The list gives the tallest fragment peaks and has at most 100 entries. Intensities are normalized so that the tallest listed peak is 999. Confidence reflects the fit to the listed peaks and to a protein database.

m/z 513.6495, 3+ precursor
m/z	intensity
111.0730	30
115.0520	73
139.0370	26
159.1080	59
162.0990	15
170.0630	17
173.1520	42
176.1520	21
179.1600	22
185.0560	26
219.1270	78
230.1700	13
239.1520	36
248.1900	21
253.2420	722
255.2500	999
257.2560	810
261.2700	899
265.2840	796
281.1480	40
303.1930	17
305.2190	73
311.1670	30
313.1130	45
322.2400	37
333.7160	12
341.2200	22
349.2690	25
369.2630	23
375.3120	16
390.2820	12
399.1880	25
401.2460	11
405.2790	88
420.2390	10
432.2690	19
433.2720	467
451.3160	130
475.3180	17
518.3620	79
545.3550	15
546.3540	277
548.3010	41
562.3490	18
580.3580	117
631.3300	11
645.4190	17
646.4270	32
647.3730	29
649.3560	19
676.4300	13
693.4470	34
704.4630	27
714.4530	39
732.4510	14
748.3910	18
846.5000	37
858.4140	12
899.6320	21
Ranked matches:
* [TMTpro]-QIVSNLEK[TMTpro], probability 65%
* [TMTpro]-QLVSNLEK[TMTpro], probability 35%
The sequence fits with Ile and with Leu.
Precursor neutral mass: 1537.927 Da
Peak assignments, assuming the first: a1 405.2790, b1 433.2720, y1 451.3160, a2 518.3620, b2 546.3540, y2-H2O 562.3490, y2 580.3580, b3 645.4190, y3 693.4470, a4 704.4630, b4-H2O 714.4530, b4 732.4510, b5 846.5000

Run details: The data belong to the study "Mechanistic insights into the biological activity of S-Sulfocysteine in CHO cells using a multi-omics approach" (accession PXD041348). Sample species: Cricetulus griseus. Conditions of this sample: run type: fraction series; strain: CHO-K1 GS; material: cells; extract: tryptic peptides, high pH reversed-phase fraction; fraction: fraction 3. enzyme=trypsin. Spectra from timsTOF Pro.